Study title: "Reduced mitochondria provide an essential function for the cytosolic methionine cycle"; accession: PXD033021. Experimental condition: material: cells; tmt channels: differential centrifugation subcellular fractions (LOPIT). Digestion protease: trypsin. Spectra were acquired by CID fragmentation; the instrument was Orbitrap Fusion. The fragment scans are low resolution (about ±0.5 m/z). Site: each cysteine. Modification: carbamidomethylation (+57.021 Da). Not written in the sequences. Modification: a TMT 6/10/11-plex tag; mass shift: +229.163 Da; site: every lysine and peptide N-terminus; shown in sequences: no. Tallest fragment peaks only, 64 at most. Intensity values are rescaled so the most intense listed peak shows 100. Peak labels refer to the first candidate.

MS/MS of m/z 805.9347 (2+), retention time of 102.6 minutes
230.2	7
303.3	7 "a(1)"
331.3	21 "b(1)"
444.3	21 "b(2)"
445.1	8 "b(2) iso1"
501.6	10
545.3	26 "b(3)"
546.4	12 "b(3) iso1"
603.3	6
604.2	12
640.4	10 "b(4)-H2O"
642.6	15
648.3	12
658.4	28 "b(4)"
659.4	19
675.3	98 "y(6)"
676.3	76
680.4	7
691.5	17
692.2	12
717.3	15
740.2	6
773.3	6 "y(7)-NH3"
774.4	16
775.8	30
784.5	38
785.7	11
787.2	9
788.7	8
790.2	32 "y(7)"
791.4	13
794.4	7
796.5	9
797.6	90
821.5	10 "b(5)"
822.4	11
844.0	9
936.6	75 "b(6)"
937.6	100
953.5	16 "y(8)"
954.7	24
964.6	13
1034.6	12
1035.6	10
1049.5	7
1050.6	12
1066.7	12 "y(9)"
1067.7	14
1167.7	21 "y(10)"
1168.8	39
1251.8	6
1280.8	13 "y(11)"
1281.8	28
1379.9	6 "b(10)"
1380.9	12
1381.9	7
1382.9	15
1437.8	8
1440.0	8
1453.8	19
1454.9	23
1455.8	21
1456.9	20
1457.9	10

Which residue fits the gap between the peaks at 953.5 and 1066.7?
The peaks are 113.2 apart, matching leucine or isoleucine (L/I) with residue mass 113.1.

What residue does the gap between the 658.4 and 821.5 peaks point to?
The gap comes to 163.1. The residue that fits is tyrosine (Y), residue mass 163.1.

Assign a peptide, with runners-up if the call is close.
- TITLYDLNSEGR 99%

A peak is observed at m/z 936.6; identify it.
The peak at m/z 936.6 is assigned to b(6), which represents the first 6 residues (TITLYD), charge 1+.